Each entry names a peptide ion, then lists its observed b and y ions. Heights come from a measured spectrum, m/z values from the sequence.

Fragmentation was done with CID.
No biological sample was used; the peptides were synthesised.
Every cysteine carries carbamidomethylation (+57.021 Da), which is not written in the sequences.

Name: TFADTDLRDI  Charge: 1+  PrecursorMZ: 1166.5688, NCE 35
	(403.230 136) = y3
	(516.314 999) = y4
	(631.341 14) = y5
	(651.262 28) = b6
	(732.389 455) = y6
	(764.346 24) = b7
	(847.416 39) = y7
	(918.453 51) = y8
	(920.447 232) = b8
	(1035.474 434) = b9

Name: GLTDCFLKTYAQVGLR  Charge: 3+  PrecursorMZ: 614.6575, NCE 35
	(175.119 12) = y1
	(272.160 32) = b3
	(286.679 38) = y5++
	(288.203 83) = y2
	(322.198 59) = y6++
	(345.224 500) = y3
	(387.187 27) = b4
	(403.730 34) = y7++
	(444.293 360) = y4
	(454.253 44) = y8++
	(468.236 44) = b8++
	(518.301 270) = y9++
	(518.760 270) = b9++
	(547.218 22) = b5
	(572.352 522) = y5
	(574.843 144) = y10++
	(600.292 424) = b10++
	(635.810 132) = b11++
	(643.389 997) = y6
	(648.377 61) = y11++
	(694.286 59) = b6
	(699.840 324) = b12++
	(728.392 203) = y12++
	(749.374 652) = b13++
	(777.885 187) = b14++
	(785.906 188) = y13++
	(806.452 180) = y7
	(807.371 236) = b7
	(834.427 124) = b15++
	(836.430 999) = y14++
	(892.972 11) = y15++
	(907.500 112) = y8
	(935.466 65) = b8
	(1035.595 12) = y9
	(1036.513 83) = b9
	(1199.577 51) = b10
	(1270.614 30) = b11
	(1398.672 2) = b12

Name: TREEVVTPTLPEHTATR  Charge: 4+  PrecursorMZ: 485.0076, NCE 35
	(174.106 1) = y3++
	(175.119 3) = y1
	(224.629 1) = y4++
	(258.156 5) = b2
	(258.624 5) = b4++
	(271.140 1) = y7+++
	(276.167 2) = y2
	(293.159 8) = y5++
	(308.158 13) = b5++
	(342.517 1) = y9+++
	(347.204 6) = y3
	(357.680 157) = y6++
	(357.693 157) = b6++
	(374.868 529) = y10+++
	(387.199 6) = b3
	(406.206 30) = y7++
	(408.217 404) = b7++
	(408.551 404) = y11+++
	(441.574 66) = y12+++
	(448.251 37) = y4
	(456.743 12) = b8++
	(462.749 22) = y8++
	(474.596 40) = y13+++
	(507.267 5) = b9++
	(513.272 26) = y9++
	(516.241 21) = b4
	(517.611 6) = y14+++
	(530.942 1) = b14+++
	(554.621 14) = b15+++
	(561.799 999) = y10++
	(563.809 28) = b10++
	(585.310 4) = y5
	(588.304 3) = b16+++
	(612.323 298) = y11++
	(612.335 298) = b11++
	(612.659 298) = y16+++
	(615.310 95) = b5
	(661.857 23) = y12++
	(676.856 1) = b12++
	(711.391 1) = y13++
	(714.353 116) = y6
	(714.378 116) = b6
	(811.406 4) = y7
	(815.426 115) = b7
	(831.428 1) = b15++
	(840.434 1) = y15++
	(924.490 1) = y8
	(1126.610 1) = b10

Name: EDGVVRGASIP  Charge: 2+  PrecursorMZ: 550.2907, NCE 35
	(229.155 29) = y2
	(245.077 8) = b2
	(302.098 6) = b3
	(316.187 16) = y3
	(350.211 1) = y7++
	(357.182 3) = b7++
	(387.224 5) = y4
	(392.701 3) = b8++
	(399.745 2) = y8++
	(401.167 29) = b4
	(428.256 11) = y9++
	(436.217 24) = b9++
	(444.245 6) = y5
	(485.769 10) = y10++
	(492.759 599) = b10++
	(500.235 24) = b5
	(600.346 28) = y6
	(656.336 29) = b6
	(699.415 105) = y7
	(713.358 8) = b7
	(784.395 60) = b8
	(798.483 5) = y8
	(855.505 27) = y9
	(871.427 77) = b9
	(970.532 3) = y10
	(984.511 999) = b10

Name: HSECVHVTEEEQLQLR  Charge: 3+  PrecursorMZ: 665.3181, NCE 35
	(225.098 59) = b2
	(265.176 4) = y4++
	(288.203 117) = y2
	(307.124 4) = b5++
	(329.206 47) = y5++
	(354.141 39) = b3
	(375.653 999) = b6++
	(416.262 429) = y3
	(425.187 418) = b7++
	(458.248 80) = y7++
	(475.711 304) = b8++
	(514.171 51) = b4
	(522.770 194) = y8++
	(529.346 271) = y4
	(540.232 284) = b9++
	(573.293 53) = y9++
	(604.754 411) = b10++
	(613.240 327) = b5
	(622.828 86) = y10++
	(657.404 423) = y5
	(691.357 138) = y11++
	(733.304 376) = b12++
	(740.891 33) = y12++
	(750.299 265) = b6
	(786.447 409) = y6
	(789.846 163) = b13++
	(820.907 138) = y13++
	(849.367 105) = b7
	(853.876 306) = b14++
	(885.428 297) = y14++
	(910.418 227) = b15++
	(915.489 537) = y7
	(928.944 885) = y15++
	(950.415 19) = b8
	(1044.532 354) = y8
	(1079.458 29) = b9
	(1145.580 799) = y9
	(1208.500 13) = b10
	(1244.648 168) = y10
	(1337.543 17) = b11
	(1381.707 16) = y11
	(1465.601 5) = b12

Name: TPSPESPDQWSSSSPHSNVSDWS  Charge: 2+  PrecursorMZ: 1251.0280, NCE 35
	(383.193 8) = b4
	(407.156 3) = y3
	(494.188 23) = y4
	(512.235 62) = b5
	(593.257 10) = y5
	(599.267 58) = b6
	(645.273 1) = y12++
	(696.320 4) = b7
	(707.299 17) = y6
	(794.332 38) = y7
	(811.347 229) = b8
	(854.366 36) = b16++
	(897.882 32) = b17++
	(903.372 20) = y16++
	(931.390 140) = y8
	(939.405 68) = b9
	(951.898 74) = y17++
	(954.903 117) = b18++
	(995.414 202) = y18++
	(1004.438 270) = b19++
	(1028.443 432) = y9
	(1047.954 58) = b20++
	(1105.467 999) = b21++
	(1108.462 813) = y20++
	(1115.475 141) = y10
	(1125.485 134) = b10
	(1151.978 438) = y21++
	(1198.507 277) = b22++
	(1200.504 75) = y22++
	(1202.507 99) = y11
	(1212.517 57) = b11
	(1289.539 156) = y12
	(1299.549 29) = b12
	(1376.571 269) = y13
	(1386.581 46) = b13
	(1473.613 100) = b14
	(1562.651 149) = y14
	(1570.666 12) = b15
	(1690.709 111) = y15
	(1707.724 78) = b16
	(1794.757 36) = b17
	(1805.736 20) = y16
	(1902.789 181) = y17
	(1908.799 13) = b18
	(1989.821 110) = y18

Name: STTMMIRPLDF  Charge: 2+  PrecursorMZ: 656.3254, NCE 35
	(189.087 2) = b2
	(281.113 40) = y2
	(290.135 12) = b3
	(394.197 4) = y3
	(411.204 2) = b7++
	(421.175 26) = b4
	(446.241 2) = y7++
	(491.250 814) = y4
	(511.762 3) = y8++
	(516.272 58) = b9++
	(552.216 98) = b5
	(562.286 118) = y9++
	(573.786 203) = b10++
	(647.351 673) = y5
	(665.300 38) = b6
	(760.435 309) = y6
	(821.401 999) = b7
	(891.476 206) = y7
	(918.454 4) = b8
	(1022.516 77) = y8
	(1031.538 86) = b9
	(1123.564 53) = y9
	(1146.565 58) = b10

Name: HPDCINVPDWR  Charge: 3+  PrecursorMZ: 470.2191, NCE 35
	(175.119 21) = y1
	(181.103 5) = y2++
	(235.119 69) = b2
	(287.143 413) = y4++
	(312.134 58) = b5++
	(336.677 40) = y5++
	(350.146 28) = b3
	(361.198 49) = y2
	(369.155 226) = b6++
	(393.698 28) = y6++
	(418.690 999) = b7++
	(450.240 28) = y7++
	(467.216 1) = b8++
	(476.225 44) = y3
	(510.177 47) = b4
	(524.729 9) = b9++
	(530.256 4) = y8++
	(573.278 839) = y4
	(587.769 500) = y9++
	(617.769 16) = b10++
	(623.261 42) = b5
	(636.296 74) = y10++
	(672.346 46) = y5
	(737.304 225) = b6
	(786.389 28) = y6
	(836.372 146) = b7
	(933.425 1) = b8

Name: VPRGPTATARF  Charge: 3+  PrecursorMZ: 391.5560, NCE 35
	(161.597 1) = y2++
	(166.086 11) = y1
	(177.118 1) = b3++
	(197.116 10) = y3++
	(197.128 10) = b2
	(247.640 109) = y4++
	(254.156 19) = b5++
	(283.158 39) = y5++
	(304.679 62) = b6++
	(322.187 27) = y2
	(382.208 19) = y7++
	(393.224 19) = y3
	(410.251 9) = b4
	(426.240 5) = b9++
	(494.272 256) = y4
	(504.291 32) = b10++
	(507.304 3) = b5
	(537.296 999) = y10++
	(565.309 101) = y5
	(608.352 37) = b6
	(666.357 16) = y6
	(679.389 46) = b7
	(763.410 1) = y7
	(780.436 1) = b8
	(820.431 1) = y8
	(851.473 1) = b9

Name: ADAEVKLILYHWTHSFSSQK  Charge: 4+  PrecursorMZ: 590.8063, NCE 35
	(187.071 112) = b2
	(225.121 11) = y4++
	(258.108 110) = b3
	(274.136 13) = y7+++
	(275.171 20) = y2
	(342.172 99) = y6++
	(362.203 47) = y3
	(364.203 19) = b7++
	(387.151 124) = b4
	(410.701 93) = y7++
	(415.532 227) = y10+++
	(420.745 38) = b8++
	(449.235 357) = y4
	(461.225 100) = y8++
	(469.886 222) = y11+++
	(477.287 51) = b9++
	(486.219 149) = b5
	(554.265 598) = y9++
	(558.819 86) = b10++
	(559.963 412) = b14+++
	(596.304 144) = y5
	(614.314 383) = b6
	(622.794 413) = y10++
	(627.348 126) = b11++
	(637.997 33) = b16+++
	(658.691 694) = y16+++
	(667.007 66) = b17+++
	(683.336 541) = y6
	(696.018 536) = b18+++
	(701.706 523) = y17+++
	(704.326 999) = y11++
	(727.398 395) = b7
	(760.868 893) = y12++
	(770.912 170) = b13++
	(817.410 269) = y13++
	(820.395 101) = y7
	(839.441 416) = b14++
	(840.483 383) = b8
	(873.952 414) = y14++
	(882.957 41) = b15++
	(921.442 136) = y8
	(953.567 203) = b9
	(956.491 40) = b16++
	(987.533 56) = y16++
	(1043.523 20) = b18++
	(1052.055 7) = y17++
	(1087.573 5) = y18++
	(1107.522 86) = y9
	(1107.553 86) = b19++
	(1116.630 100) = b10
	(1244.581 8) = y10
	(1253.689 7) = b11
	(1407.644 1) = y11
	(1439.768 3) = b12
	(1540.816 1) = b13

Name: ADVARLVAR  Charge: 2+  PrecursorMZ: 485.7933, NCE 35
	(175.119 31) = y1
	(187.071 5) = b2
	(246.156 10) = y2
	(257.143 1) = b5++
	(286.140 10) = b3
	(307.708 3) = y5++
	(313.685 1) = b6++
	(343.227 7) = y6++
	(345.224 11) = y3
	(357.177 3) = b4
	(363.219 3) = b7++
	(392.761 999) = y7++
	(398.737 1) = b8++
	(450.275 8) = y8++
	(458.309 36) = y4
	(513.278 10) = b5
	(614.410 2) = y5
	(626.362 9) = b6
	(685.447 2) = y6
	(725.430 27) = b7
	(784.515 1) = y7
	(796.468 57) = b8
	(899.542 1) = y8

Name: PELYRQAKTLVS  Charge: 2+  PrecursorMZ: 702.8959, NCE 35
	(205.118 2) = y2
	(227.103 27) = b2
	(309.695 1) = y6++
	(318.202 2) = y3
	(340.187 23) = b3
	(373.724 4) = y7++
	(394.208 1) = b6++
	(419.250 8) = y4
	(429.727 3) = b7++
	(493.775 45) = b8++
	(503.250 9) = b4
	(533.306 3) = y9++
	(544.298 109) = b9++
	(547.345 15) = y5
	(589.848 61) = y10++
	(600.840 199) = b10++
	(618.382 16) = y6
	(650.375 999) = b11++
	(654.370 8) = y11++
	(659.351 45) = b5
	(746.441 3) = y7
	(787.410 27) = b6
	(858.447 149) = b7
	(902.542 7) = y8
	(986.542 126) = b8
	(1065.605 10) = y9
	(1087.589 20) = b9
	(1178.689 6) = y10
	(1200.674 4) = b10
	(1307.732 1) = y11